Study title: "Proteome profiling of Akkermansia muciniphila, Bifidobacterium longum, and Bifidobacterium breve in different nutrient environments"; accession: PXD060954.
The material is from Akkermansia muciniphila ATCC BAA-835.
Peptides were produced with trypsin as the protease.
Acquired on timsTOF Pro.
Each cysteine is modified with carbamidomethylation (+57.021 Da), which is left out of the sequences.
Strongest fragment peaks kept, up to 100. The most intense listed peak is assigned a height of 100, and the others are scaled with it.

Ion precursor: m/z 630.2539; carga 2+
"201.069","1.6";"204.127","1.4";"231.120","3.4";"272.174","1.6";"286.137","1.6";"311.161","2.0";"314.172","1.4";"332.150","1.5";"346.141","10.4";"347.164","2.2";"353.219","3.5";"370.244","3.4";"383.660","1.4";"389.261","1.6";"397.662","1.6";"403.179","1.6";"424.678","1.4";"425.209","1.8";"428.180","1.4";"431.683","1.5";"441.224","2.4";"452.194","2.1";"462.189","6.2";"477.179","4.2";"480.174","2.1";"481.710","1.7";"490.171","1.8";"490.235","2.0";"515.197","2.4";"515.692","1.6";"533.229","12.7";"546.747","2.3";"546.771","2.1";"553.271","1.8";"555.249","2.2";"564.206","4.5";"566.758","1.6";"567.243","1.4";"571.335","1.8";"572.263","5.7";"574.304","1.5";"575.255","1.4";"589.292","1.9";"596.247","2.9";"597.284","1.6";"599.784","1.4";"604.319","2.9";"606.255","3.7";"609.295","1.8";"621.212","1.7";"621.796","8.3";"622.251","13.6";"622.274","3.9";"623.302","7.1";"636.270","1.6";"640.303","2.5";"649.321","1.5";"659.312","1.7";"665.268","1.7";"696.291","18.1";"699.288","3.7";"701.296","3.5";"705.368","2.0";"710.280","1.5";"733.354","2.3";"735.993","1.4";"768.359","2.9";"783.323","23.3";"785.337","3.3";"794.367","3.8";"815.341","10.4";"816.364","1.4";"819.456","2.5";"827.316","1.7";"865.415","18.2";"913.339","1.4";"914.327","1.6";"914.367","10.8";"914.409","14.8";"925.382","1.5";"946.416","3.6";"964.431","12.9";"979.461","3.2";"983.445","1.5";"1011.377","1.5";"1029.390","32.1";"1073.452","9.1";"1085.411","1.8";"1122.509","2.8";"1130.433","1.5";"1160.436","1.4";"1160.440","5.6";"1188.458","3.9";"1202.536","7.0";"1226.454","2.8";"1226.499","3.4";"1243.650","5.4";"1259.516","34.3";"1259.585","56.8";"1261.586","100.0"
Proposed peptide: VMDMSYADGDR (confidence 99%)
Chemical formula: C50H78N14O20S2
Monoisotopic mass: 1258.4958 Da
Precursor error: -2.0 ppm
Intensity explained: 23%
Protein match: DNA polymerase III subunit alpha (Amuc_0374, B2UNA1)
Stretches of unproven order: G9-D10
Fragment matches: 231.120 = b2, 346.141 = b3, 347.164 = y3, 383.660 = y7-NH3++, 462.189 = y4, 477.179 = b4, 515.197 = y9++, 533.229 = y5, 564.206 = b5, 696.291 = y6, 783.323 = y7, 913.339 = b8, 914.367 = y8, 1011.377 = y9-H2O, 1029.390 = y9, 1085.411 = b10, 1160.436 = y10